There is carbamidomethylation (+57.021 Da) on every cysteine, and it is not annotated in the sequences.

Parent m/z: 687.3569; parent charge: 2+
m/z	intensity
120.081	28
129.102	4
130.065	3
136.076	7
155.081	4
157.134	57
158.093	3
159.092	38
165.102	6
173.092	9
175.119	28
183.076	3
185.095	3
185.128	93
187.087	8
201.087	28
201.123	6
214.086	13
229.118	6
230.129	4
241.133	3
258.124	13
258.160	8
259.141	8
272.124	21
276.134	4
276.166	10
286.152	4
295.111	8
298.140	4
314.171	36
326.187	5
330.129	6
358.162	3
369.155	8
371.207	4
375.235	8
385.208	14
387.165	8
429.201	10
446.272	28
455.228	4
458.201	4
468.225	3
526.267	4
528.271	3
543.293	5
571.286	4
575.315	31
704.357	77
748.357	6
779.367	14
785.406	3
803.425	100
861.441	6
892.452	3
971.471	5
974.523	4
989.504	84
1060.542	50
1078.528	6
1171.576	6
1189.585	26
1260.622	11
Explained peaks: y1 +R 175.12 | y2 +T 276.17 | y3 +V 375.24 | y4 +A 446.27 | y5 +E 575.32 | y6 +E 704.36 | y7 +V 803.43 | y8 +W 989.50 | y9 +A 1060.54 | y10 +E 1189.59 | y11 +A 1260.62 | b2 +LA 185.13 | b3 +E 314.17 | b4 +A 385.21 | b5 +W 571.29 | y1-17 158.09 | y2-17 259.14 | y10-18 1171.58 | a2 157.13 | a5 543.29 | internal AE-28 173.09 | internal AE-18 183.08 | internal AE 201.09 | internal VT 201.12 | internal VE 229.12 | internal AW-28 230.13 | internal AW 258.12 | internal AEA 272.12 | internal EEA 330.13 | internal VEE 358.16 | internal EAW-18 369.16 | internal EAW 387.17 | internal VEEA 429.20 | internal AEAW 458.20 | immonium W 159.09
Proposed sequence: LAEAWVEEAVTR (0.99)
Modified residues: none
Monoisotopic mass: 1372.6987 Da
Matched intensity: 83%
Cleavages seen: 11 of 11
Neutral mass: 1372.699 Da
Order not shown by the fragments: none

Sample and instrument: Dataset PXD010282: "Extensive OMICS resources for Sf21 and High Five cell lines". Organisms in this study: Spodoptera frugiperda and Trichoplusia ni. Experimental condition: strain: Sf21; material: cells; extract: tryptic peptides, high pH reversed-phase prefractionated; method: MaxQuant Andromeda peak list, HCD FTMS. The protease here was trypsin. The software merged each recognised isotope cluster into one peak at charge 1.